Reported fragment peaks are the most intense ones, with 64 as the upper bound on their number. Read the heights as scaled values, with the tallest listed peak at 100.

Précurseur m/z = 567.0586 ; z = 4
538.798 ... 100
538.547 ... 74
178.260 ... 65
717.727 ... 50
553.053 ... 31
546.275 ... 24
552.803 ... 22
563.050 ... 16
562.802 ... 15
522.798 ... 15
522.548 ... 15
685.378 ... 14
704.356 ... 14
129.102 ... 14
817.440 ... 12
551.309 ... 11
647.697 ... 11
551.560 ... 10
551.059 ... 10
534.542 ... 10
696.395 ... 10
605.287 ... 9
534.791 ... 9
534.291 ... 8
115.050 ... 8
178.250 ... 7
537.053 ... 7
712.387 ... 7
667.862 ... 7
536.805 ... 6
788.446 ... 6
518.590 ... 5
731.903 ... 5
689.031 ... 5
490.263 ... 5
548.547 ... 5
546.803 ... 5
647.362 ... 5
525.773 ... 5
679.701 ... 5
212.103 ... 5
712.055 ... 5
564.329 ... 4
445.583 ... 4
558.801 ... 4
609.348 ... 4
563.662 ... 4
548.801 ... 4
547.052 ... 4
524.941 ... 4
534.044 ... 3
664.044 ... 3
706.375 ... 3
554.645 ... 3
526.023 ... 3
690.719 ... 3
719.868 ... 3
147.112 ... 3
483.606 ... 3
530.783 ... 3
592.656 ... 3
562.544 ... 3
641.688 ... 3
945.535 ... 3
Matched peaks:
147.112  y1 +K
490.263  y4 +QNT
605.287  y5 +D
704.356  y6 +V
817.440  y7 +I
945.535  y8 +K
667.862  y11(2+) +NM(+15.99)K
731.903  y12(2+) +K
788.446  y13(2+) +L
563.662  y14(3+) +L
609.348  y15(3+) +H
647.362  y16(3+) +N
685.378  y17(3+) +N
717.727  y18(3+) +P
538.547  y18(4+)
552.803  y19(4+) +G
115.050  b2 +GG
212.103  b3 +P
592.656  b16(3+)
129.102  y1-18
551.059  parent-64(4+)
562.802  parent-17(4+)
538.798  y18(4+)+i
551.309  parent-64(4+)+i
551.560  parent-64(4+)+2i
553.053  y19(4+)+i
563.050  parent-17(4+)+i
647.697  y16(3+)+i
Sequence: GGPNNHLLKNM(+15.99)KKIVDQNTK
Reliability: 99%
Alternative assignments: none found
Modified residues: oxidation on M11; Elemental formula: C96H165N31O30S; Precursor error: -0.3 ppm; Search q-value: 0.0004; Order not fixed by the main ion series: N10-K12, Q17-T19

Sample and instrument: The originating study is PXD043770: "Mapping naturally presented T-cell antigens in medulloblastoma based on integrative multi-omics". Sample source (organism): Homo sapiens. Digestion enzyme: none used. The mass spectrometer used was Orbitrap Fusion Lumos, with HCD as the fragmentation method.